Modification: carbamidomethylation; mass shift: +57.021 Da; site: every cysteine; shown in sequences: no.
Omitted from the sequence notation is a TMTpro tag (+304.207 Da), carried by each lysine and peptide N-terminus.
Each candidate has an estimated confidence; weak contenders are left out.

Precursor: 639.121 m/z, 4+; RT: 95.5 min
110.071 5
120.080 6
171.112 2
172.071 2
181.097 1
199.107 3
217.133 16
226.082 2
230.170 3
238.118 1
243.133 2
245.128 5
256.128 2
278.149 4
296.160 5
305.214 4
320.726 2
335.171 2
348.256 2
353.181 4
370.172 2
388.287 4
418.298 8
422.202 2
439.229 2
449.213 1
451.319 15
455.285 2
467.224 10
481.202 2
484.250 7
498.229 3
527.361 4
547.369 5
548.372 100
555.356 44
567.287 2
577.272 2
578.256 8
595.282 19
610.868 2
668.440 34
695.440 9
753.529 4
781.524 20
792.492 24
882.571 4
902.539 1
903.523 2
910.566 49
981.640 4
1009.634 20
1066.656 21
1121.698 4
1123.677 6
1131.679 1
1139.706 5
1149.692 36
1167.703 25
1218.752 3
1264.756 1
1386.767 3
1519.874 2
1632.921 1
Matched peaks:
110.07 Imm-H
120.08 Imm-F
171.11 internal TP-CO
172.07 internal GN
181.10 internal TP-H2O
199.11 internal TP
217.13 internal PF-CO
238.12 internal GTP-H2O
243.13 internal IE
245.13 internal PF
256.13 internal GTP
278.15 internal TPP-H2O
296.16 internal TPP
305.21 intact tag
353.18 internal GTPP
370.17 internal PTGN
418.30 b1
451.32 y1
455.29 internal IIEV
467.22 internal PPTGN
498.23 internal PTGNQ
527.36 a2
548.37 y2
555.36 b2
595.28 internal PPTGNQ
668.44 b3
695.44 y3
753.53 a4
781.52 b4
792.49 y4
882.57 a5
903.52 y5-NH3
910.57 b5
981.64 a6
1009.63 b6
1066.66 b7
1139.71 a8
1149.69 b8-H2O
1167.70 b8
1264.76 b9
1386.77 y10
1519.87 b12
Best match: LHIIEVGTPPTGNQPFPK (confidence 99%)
Modified residues: only the fixed ones
Chemical formula: C106[13C]14H191N25[15N]4O31
Monoisotopic mass: 2552.4612 Da
Protein: Clathrin heavy chain 1 (Cltc, P11442)
Location: 228-245
Taxon: Rattus norvegicus

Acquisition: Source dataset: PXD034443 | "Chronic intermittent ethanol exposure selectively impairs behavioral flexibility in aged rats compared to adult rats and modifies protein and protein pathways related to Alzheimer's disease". Taxon: Rattus norvegicus. Sample conditions: material: hippocampus; time: aged (70 weeks old at start); extract: phosphopeptide enrichment; tmt mix: ethanol gavage and water gavage rats; fraction: 4. Protease used: trypsin. Instrument for these spectra: Q Exactive HF.